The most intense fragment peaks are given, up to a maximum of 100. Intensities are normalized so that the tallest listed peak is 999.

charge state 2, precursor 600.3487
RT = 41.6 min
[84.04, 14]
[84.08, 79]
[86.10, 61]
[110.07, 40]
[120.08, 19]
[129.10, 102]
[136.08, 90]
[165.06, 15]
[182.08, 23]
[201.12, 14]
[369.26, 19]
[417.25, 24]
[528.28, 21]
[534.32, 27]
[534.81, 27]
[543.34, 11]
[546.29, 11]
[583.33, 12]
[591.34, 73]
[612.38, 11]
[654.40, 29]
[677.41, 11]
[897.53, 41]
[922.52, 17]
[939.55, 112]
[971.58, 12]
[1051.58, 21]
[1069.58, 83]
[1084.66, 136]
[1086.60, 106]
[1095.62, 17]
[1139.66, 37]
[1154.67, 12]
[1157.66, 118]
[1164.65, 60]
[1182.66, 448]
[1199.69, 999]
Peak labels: 417.25 -> y(3) +REL | 546.29 -> y(4) +E | 971.58 -> y(7) +LRR | 1084.66 -> y(8) +L | 654.40 -> b(5) | 939.55 -> b(7) +ER | 534.81 -> b(8)^2+ +E | 528.28 -> y(4)-H2O | 534.32 -> y(8)-NH3^2+ | 922.52 -> b(7)-NH3 | 1051.58 -> b(8)-NH3 | 201.12 -> a(2) | 591.34 -> parent-H2O^2+ | 1199.69 -> parent | 84.04 -> Imm-E-H2O | 86.10 -> Imm-L/I
Top hit: DLLRREREL
Confidence in the match: firm, 99%
Mods: none | Formula: C50H90N18O16 | Calculated mass: 1198.6782 Da | Share of listed intensity explained: 54% | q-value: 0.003 | Organism: Homo sapiens | Order not shown by the fragments: L3-R5

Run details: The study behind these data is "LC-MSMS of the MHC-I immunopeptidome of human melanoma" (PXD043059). This one is from Homo sapiens. Experimental condition: extract: MHC class I immunoprecipitated peptides. The experiment did not involve protease digestion of the sample. Instrument of acquisition: orbitrap.